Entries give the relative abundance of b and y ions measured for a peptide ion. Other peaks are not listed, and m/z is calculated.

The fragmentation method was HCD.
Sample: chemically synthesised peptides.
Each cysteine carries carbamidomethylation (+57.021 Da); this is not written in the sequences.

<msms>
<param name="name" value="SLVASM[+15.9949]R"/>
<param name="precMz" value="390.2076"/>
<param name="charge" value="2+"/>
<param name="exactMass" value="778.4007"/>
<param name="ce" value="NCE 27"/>
<mzs>175.119 201.123 290.150 300.192 322.154 346.692 409.186 480.223 579.292</mzs>
<intensities>110 692 64 90 10 5 249 791 999</intensities>
<ann>"y1" "b2" "y5++" "b3" "y2" "y6++" "y3" "y4" "y5"</ann>
</msms>

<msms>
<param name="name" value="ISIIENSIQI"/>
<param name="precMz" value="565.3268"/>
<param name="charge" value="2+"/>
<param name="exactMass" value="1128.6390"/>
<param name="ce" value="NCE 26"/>
<mzs>132.102 201.123 260.160 314.207 427.292 556.334 670.377 703.362 757.409 870.493 998.552</mzs>
<intensities>506 219 999 171 237 143 164 113 546 90 189</intensities>
<ann>"y1" "b2" "y2" "b3" "b4" "b5" "b6" "y6" "b7" "b8" "b9"</ann>
</msms>

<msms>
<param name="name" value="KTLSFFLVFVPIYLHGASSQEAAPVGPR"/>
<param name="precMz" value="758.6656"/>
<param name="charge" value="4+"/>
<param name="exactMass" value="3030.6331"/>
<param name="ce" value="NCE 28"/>
<mzs>165.100 175.119 263.161 272.172 298.679 329.193 428.262 468.781 525.314 542.315 577.334 596.352 617.323 640.376 667.389 682.339 703.391 724.403 738.881 796.431 820.413 836.449 837.487 876.955 924.490 925.481 936.555 968.520 975.016 1011.522 1048.550 1083.624 1098.554 1169.591 1182.692 1183.133 1226.612 1279.745 1363.671</mzs>
<intensities>19 88 341 36 35 116 130 65 768 51 46 241 65 110 236 104 102 139 54 205 154 134 275 69 294 999 420 46 93 75 122 334 68 63 75 53 178 42 49</intensities>
<ann>"y3++" "y1" "y5++" "y2" "y6++" "y3" "y4" "b8++" "y5" "b9++" "b5" "y6" "y18+++" "b11++" "y7" "y14++" "b19+++" "b6" "y15++" "y8" "y16++" "b23+++" "b7" "y17++" "y9" "y18++" "b8" "y27+++" "y19++" "y10" "y20++" "b9" "y11" "y12" "b10" "b21++" "y13" "b11" "y14"</ann>
</msms>

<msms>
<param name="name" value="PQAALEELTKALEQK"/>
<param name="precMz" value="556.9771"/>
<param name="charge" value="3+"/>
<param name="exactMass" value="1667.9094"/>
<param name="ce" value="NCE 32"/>
<mzs>147.113 226.119 275.171 297.156 358.719 368.193 404.214 409.243 465.785 481.277 517.298 530.306 541.298 576.817 588.335 594.827 610.320 651.369 686.888 716.430 722.406 739.362 786.436 817.478 852.446 930.562 1059.604</mzs>
<intensities>639 868 281 316 45 224 88 120 105 180 135 139 63 127 341 125 169 228 237 174 999 239 374 239 81 106 94</intensities>
<ann>"y1" "b2" "y2" "b3" "y6++" "b4" "y3" "y7++" "y8++" "b5" "y4" "y9++" "b10++" "b11++" "y5" "y10++" "b6" "y11++" "y12++" "y6" "y13++" "b7" "y14++" "y7" "b8" "y8" "y9"</ann>
</msms>

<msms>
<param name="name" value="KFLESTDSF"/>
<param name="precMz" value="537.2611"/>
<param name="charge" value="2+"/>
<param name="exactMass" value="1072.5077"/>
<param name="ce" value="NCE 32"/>
<mzs>166.086 253.118 276.171 368.145 389.255 454.722 469.193 518.297 556.225 605.329 706.377 821.404 908.436</mzs>
<intensities>999 413 56 24 156 18 10 139 16 94 87 422 179</intensities>
<ann>"y1" "y2" "b2" "y3" "b3" "b8++" "y4" "b4" "y5" "b5" "b6" "b7" "b8"</ann>
</msms>